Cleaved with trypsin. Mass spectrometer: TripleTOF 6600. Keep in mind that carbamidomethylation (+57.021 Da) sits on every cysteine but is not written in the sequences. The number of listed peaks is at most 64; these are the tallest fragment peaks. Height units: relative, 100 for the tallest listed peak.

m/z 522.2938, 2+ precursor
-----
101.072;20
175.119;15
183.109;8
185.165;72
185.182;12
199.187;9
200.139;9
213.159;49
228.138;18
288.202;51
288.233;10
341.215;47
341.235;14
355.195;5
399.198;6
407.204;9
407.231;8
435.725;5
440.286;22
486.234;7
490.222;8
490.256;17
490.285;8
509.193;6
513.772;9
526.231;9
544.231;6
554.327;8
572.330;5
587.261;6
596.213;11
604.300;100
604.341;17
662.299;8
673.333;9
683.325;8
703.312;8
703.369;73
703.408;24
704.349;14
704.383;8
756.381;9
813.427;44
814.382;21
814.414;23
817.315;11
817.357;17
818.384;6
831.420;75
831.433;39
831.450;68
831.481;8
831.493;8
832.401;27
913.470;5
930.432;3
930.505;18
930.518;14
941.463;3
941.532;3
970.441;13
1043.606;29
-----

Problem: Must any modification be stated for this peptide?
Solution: No, none to report.

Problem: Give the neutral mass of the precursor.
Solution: The value is 1042.573 Da, the product of (m/z − 1.00728) and 2.

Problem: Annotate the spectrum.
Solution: 175.119: y1 +R, 288.202: y2 +I, 490.256: y4 +SD, 604.300: y5 +N, 703.369: y6 +V, 831.433: y7 +Q, 930.505: y8 +V, 213.159: b2 +LV, 341.215: b3 +Q, 440.286: b4 +V, 554.327: b5 +N, 756.381: b7 +SD, 813.427: y7-H2O, 814.414: y7-NH3, 407.204: y7-H2O^2, 913.470: y8-NH3, 185.165: a2, 513.772: precursor-NH3^2, 101.072: imm(Q)

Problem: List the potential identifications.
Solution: LVQVNSDIR [near certain]

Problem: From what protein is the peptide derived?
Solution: Uncharacterized protein (T265_08387, A0A074Z9K8), residues 766 to 774; number of other genes with the same peptide: 1.

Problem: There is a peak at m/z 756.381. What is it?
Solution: m/z 756.381 = b7; the first 7 residues (LVQVNSD), charge 1+.

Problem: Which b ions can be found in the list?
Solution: b2, b3, b4, b5 and b7.